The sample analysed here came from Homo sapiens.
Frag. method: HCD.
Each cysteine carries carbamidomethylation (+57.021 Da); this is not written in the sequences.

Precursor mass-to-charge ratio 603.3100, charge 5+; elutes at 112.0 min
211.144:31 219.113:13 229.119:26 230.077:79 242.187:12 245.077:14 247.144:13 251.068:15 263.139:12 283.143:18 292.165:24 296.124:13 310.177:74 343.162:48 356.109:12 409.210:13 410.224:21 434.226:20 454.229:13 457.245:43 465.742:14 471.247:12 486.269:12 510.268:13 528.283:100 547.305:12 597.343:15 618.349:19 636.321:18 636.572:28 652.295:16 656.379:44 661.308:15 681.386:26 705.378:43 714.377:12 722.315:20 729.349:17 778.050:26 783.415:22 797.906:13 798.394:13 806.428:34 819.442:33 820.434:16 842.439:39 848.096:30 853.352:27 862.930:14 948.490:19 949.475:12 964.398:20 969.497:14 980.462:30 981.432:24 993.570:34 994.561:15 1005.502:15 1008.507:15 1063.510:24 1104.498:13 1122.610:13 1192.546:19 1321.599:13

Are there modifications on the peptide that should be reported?
None.

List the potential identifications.
NDIKPIWQRPSKEVEEDEYKAFYK [0.99]

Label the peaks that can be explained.
internal PI	211.14
internal AF	219.11
internal DI	229.12
b2	230.08
internal IK	242.19
internal ED	245.08
y2-H2O	292.17
y2	310.18
b3	343.16
y6^2	410.22
b4-NH3	454.23
y3	457.25
y7-H2O^2	465.74
internal WQR	471.25
y4-H2O	510.27
y4	528.28
y10-H2O^2	652.30
y5	656.38
y10^2	661.31
internal PIWQR	681.39
y18^3	778.05
y6	819.44
y20^3	848.10
y7	948.49
y8	1063.51
y9	1192.55
y10	1321.60

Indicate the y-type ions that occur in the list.
y2, y3, y4, y5, y6, y7, y8, y9, y10, y18 and y20.